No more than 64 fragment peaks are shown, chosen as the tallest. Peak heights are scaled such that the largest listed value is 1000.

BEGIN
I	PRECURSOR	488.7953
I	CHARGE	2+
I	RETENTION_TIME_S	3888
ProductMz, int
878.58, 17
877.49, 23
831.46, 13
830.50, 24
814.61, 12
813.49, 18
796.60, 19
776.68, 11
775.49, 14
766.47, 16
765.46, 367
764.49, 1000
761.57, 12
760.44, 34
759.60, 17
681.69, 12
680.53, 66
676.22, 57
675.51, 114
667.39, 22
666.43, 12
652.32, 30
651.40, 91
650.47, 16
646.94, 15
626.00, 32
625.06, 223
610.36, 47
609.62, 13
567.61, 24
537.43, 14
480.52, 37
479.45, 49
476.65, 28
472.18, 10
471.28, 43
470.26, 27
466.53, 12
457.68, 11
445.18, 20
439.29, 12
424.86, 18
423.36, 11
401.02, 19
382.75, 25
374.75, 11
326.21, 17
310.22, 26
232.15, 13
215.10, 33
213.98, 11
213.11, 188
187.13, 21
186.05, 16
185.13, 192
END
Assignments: y2+ +YK 310.22; y5+ +NNL 651.40; y6+ +L 764.49; y6++ 382.75; y7+ +I 877.49; b2+ +VI 213.11; b6+ 667.39; b7+ +Y 830.50; a2+ 185.13; y5+ iso1 652.32; y6+ iso1 765.46; b7+ iso1 831.46
Assignment: VILNNLYK (99%)
Mods: none
Formula: C46H77N11O12
Theoretical neutral mass: 975.5753 Da
Error: +0.7 ppm
Intensity explained: 62%
Bonds covered: 5 of 7
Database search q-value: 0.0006
Protein match: DNA gyrase subunit A (gyrA, A0A7V9Z5B1)
Residues: 315-322
Taxon: Thermaerobacillus caldiproteolyticus
Order not fixed by the main ion series: N4-L6

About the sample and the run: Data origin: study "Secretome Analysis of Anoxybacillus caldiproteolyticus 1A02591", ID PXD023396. The sample comes from Thermaerobacillus caldiproteolyticus. Conditions of this sample: strain: 1A02591; material: culture supernatant (secretome); medium: casein medium (0.3% casein, 0.2% yeast extract, artificial seawater, pH 7.5); time: 12 h growth at 55°C; extract: TCA/acetone precipitated proteins, trypsin digest; genome: JAEILW000000000. Digest: trypsin. The spectra come from LTQ Orbitrap Elite, and fragmentation was by CID. Fragment tolerance: 0.5 m/z.